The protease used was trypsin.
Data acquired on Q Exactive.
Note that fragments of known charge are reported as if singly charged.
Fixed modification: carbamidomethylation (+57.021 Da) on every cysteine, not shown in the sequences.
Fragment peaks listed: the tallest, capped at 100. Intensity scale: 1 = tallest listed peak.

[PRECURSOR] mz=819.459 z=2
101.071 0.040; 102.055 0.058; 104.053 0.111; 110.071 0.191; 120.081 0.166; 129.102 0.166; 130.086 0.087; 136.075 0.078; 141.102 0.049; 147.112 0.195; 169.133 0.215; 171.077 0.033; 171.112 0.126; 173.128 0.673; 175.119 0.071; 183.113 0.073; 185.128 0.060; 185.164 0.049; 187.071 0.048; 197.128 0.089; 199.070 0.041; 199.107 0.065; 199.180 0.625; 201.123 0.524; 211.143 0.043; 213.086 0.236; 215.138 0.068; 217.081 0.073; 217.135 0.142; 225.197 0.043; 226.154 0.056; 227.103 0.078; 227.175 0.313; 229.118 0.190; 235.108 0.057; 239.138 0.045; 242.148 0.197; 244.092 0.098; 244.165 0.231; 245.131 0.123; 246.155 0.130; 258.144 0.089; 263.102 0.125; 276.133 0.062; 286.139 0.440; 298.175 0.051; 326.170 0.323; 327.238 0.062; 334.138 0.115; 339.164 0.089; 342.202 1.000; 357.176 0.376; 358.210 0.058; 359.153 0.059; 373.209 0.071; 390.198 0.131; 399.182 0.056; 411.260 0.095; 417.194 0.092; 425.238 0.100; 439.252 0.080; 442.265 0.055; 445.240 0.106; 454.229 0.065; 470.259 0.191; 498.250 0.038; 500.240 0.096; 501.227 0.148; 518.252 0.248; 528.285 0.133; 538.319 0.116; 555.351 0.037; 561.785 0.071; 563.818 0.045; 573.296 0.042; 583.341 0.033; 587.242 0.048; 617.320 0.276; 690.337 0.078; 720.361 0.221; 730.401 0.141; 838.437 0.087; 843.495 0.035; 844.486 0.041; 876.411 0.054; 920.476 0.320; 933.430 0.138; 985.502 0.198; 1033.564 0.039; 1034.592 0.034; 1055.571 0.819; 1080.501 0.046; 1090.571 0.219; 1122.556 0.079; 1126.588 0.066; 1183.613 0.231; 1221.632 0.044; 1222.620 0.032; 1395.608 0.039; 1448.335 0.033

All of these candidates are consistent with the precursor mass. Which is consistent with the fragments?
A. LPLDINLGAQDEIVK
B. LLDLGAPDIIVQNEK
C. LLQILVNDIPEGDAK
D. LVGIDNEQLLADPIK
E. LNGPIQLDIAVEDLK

Answer: B (LLDLGAPDIIVQNEK). The b and y ions that match come to 3 for A, 14 for B, 3 for C, 1 for D and 1 for E.

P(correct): 0.99
Identified fragments: immonium Q = 101.071; immonium E = 102.055; y1-H2O = 129.102; y1-NH3 = 130.086; y1 = 147.112; a2 = 199.180; b2 = 227.175; int LGA = 242.148; y2-H2O = 258.144; int DLG = 286.139; int PDI = 326.170; b3 = 342.202; int DLGA = 357.176; y3 = 390.198; int PDII = 439.252; y4-H2O = 500.240; y4-NH3 = 501.227; y4 = 518.252; y9^2 = 528.285; int PDIIV = 538.319; a6 = 555.351; y10^2 = 563.818; b6 = 583.341; y5 = 617.320; y6 = 730.401; y7 = 843.495; y9 = 1055.571; y10 = 1126.588; y11 = 1183.613